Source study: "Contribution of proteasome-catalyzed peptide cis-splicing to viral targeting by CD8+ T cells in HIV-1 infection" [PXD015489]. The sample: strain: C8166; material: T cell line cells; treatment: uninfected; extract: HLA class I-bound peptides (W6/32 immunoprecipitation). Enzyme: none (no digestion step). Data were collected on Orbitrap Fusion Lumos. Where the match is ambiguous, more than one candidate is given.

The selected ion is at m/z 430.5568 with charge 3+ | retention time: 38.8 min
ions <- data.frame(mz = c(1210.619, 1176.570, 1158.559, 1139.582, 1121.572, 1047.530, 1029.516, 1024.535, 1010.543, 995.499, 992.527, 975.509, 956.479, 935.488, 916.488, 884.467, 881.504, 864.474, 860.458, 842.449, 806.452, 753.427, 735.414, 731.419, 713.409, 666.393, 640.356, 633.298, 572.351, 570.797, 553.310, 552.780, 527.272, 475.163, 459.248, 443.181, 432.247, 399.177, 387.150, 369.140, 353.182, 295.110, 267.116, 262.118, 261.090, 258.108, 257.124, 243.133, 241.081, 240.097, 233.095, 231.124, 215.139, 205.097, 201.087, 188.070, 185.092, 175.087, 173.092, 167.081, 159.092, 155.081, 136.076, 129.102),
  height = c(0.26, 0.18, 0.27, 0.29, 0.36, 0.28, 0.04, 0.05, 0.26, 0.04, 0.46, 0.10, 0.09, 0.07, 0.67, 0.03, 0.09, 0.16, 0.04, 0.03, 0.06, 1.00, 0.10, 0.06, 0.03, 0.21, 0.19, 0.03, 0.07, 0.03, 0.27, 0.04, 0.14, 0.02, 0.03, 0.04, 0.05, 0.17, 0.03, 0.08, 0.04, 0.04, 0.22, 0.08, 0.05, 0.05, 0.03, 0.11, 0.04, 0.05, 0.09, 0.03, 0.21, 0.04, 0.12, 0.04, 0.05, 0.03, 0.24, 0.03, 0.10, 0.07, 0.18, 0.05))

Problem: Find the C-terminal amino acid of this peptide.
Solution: Tyrosine, symbol Y.

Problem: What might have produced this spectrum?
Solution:
- LEMYSISRKY (0.99)

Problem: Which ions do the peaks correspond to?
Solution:
136.076 imm Y
215.139 a2
233.095 internal-EM-CO
243.133 b2
261.090 internal-EM
267.116 internal-MY-CO
295.110 internal-MY
553.310 y4
666.393 y5
735.414 y6-H2O
753.427 y6
916.488 y7
1029.516 y8-H2O
1047.530 y8
1158.559 y9-H2O
1176.570 y9

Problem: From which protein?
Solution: Small integral membrane protein 19 (SMIM19, Q96E16), residues 81 to 90.

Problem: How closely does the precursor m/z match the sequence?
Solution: The theoretical m/z is 430.5568, which gives an error of 0.0 ppm.

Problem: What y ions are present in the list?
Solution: y4, y5, y6, y7, y8 and y9.

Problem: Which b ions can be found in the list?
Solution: b2.